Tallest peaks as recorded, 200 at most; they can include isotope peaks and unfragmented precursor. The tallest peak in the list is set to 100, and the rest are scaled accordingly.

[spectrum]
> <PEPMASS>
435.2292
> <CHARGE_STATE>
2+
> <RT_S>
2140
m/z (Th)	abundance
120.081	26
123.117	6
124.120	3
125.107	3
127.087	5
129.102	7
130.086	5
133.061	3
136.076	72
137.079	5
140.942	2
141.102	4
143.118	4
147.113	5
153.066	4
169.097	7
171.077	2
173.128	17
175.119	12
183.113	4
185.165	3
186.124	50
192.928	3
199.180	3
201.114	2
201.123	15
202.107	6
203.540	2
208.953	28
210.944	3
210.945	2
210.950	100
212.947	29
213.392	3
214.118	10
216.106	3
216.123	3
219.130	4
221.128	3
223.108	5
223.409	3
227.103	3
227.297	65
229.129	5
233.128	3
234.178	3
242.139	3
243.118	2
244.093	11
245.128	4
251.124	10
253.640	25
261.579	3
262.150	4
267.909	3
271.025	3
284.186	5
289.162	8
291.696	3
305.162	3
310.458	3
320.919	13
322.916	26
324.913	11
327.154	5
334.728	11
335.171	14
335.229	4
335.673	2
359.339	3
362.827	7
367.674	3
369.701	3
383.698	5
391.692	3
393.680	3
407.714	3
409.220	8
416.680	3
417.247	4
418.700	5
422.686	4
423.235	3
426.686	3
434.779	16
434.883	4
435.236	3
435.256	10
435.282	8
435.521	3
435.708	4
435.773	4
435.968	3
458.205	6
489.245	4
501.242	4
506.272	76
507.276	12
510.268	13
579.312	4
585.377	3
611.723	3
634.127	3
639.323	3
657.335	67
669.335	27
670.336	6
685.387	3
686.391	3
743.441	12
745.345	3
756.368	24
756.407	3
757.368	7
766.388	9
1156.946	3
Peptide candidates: {"LSYPFSR": 0.99}
Elemental formula: C41H60N10O11; Monoisotopic mass: 868.4443 Da; Matched intensity: 32%; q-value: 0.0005
Fragment matches: 506.272 y4; 136.076 imm(Y); 669.335 y5; 120.081 imm(F); 253.640 y4++; 756.368 y6; 173.128 a2; 201.123 b2; 335.171 y5++; 175.119 y1; 507.276 y4 iso1; 409.220 y3; 757.368 y6 iso1; 670.336 y5 iso1; 137.079 imm(Y) iso1; 183.113 b2-H2O; 489.245 y4-NH3; 262.150 y2; 335.673 y5++ iso1
Probably co-isolated: NVFSTFR/2 at m/z 435.73, with 214.118 b2; 423.235 y3; 510.268 y4; 657.335 y5; 756.407 y6

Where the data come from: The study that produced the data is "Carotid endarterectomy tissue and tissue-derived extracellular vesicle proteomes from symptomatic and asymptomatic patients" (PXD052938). Material from Homo sapiens was analysed. The proteins underwent trypsin digestion. MS/MS on Orbitrap Exploris 480, fragmentation by HCD.